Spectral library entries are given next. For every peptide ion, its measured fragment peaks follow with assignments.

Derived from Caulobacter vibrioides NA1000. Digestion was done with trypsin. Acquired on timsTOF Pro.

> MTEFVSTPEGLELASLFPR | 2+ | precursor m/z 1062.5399
-----
pico 2124.0671 intens. 0.97 prec
pico 2089.0469 intens. 0.38
pico 1516.8021 intens. 0.17 y14
pico 1429.7689 intens. 0.09 y13
pico 1329.6908 intens. 0.08
pico 1328.7205 intens. 0.86 y12
pico 1321.5895 intens. 0.04 b12
pico 1089.2365 intens. 0.06
pico 1065.0433 intens. 0.04
pico 1054.0371 intens. 0.06 prec-NH3(2+)
pico 1045.5850 intens. 0.05 y9
pico 996.9971 intens. 0.06
pico 932.5262 intens. 0.21 y8
pico 928.4784 intens. 0.04
pico 882.9780 intens. 0.09
pico 872.9548 intens. 0.04 y16-H2O(2+)
pico 864.9583 intens. 0.04
pico 855.4464 intens. 0.06
pico 827.4151 intens. 0.05
pico 803.4714 intens. 0.23 y7
pico 796.3503 intens. 0.22 b7
pico 782.9088 intens. 0.04
pico 778.3660 intens. 0.14
pico 778.3472 intens. 0.68 b7-H2O
pico 778.3210 intens. 0.08
pico 769.3651 intens. 0.05
pico 760.3351 intens. 0.43
pico 752.3642 intens. 0.04
pico 750.3498 intens. 0.05
pico 716.3748 intens. 0.04
pico 715.3051 intens. 0.08
pico 713.3813 intens. 0.04
pico 710.3715 intens. 0.05
pico 698.3108 intens. 0.05
pico 697.2881 intens. 0.07
pico 696.3073 intens. 0.20
pico 695.3060 intens. 0.20 b6
pico 690.3977 intens. 0.18 y6
pico 685.3655 intens. 0.04
pico 679.2748 intens. 0.40
pico 677.2936 intens. 0.31 b6-H2O
pico 677.2598 intens. 0.04
pico 667.3134 intens. 0.07 a6
pico 662.2495 intens. 0.04
pico 651.3101 intens. 0.07
pico 649.2908 intens. 0.12
pico 647.3080 intens. 0.12
pico 629.3065 intens. 0.05
pico 619.3525 intens. 0.36 y5
pico 608.2750 intens. 1.00 b5
pico 596.2261 intens. 0.05
pico 590.2636 intens. 0.27 b5-H2O
pico 583.2895 intens. 0.04
pico 580.2806 intens. 0.31 a5
pico 573.2853 intens. 0.04
pico 565.2475 intens. 0.05
pico 564.2800 intens. 0.05
pico 548.2393 intens. 0.07
pico 547.2509 intens. 0.04
pico 533.2810 intens. 0.05
pico 532.2092 intens. 0.11
pico 530.2414 intens. 0.04
pico 526.2544 intens. 0.07 internal-PEGLE
pico 519.1934 intens. 0.08
pico 514.1914 intens. 0.11
pico 509.2057 intens. 0.75 b4
pico 509.1800 intens. 0.04
pico 496.1881 intens. 0.04
pico 491.1945 intens. 0.10 b4-H2O
pico 481.2114 intens. 0.14 a4
pico 477.2339 intens. 0.22 internal-TEFV
pico 463.2128 intens. 0.06
pico 462.2420 intens. 0.04
pico 461.2065 intens. 0.06
pico 461.1948 intens. 0.09
pico 459.2254 intens. 0.06
pico 449.1690 intens. 0.10
pico 448.1601 intens. 0.06
pico 445.2029 intens. 0.06
pico 419.2415 intens. 0.16 y3
pico 417.2109 intens. 0.06
pico 403.1668 intens. 0.05
pico 402.2135 intens. 0.04 y3-NH3
pico 402.1627 intens. 0.04
pico 399.2052 intens. 0.04
pico 388.1798 intens. 0.07
pico 385.1561 intens. 0.06
pico 378.1687 intens. 0.22 internal-TEF
pico 376.1829 intens. 0.13
pico 364.1312 intens. 0.04
pico 362.1395 intens. 0.40 b3
pico 346.1198 intens. 0.05
pico 344.1279 intens. 0.12 b3-H2O
pico 277.1165 intens. 0.07 internal-EF
pico 272.1722 intens. 0.08 y2
pico 272.1657 intens. 0.16
pico 247.1464 intens. 0.04 internal-FV
pico 231.0944 intens. 0.05
pico 217.1023 intens. 0.04
pico 203.1203 intens. 0.05
-----
Confidence: 99%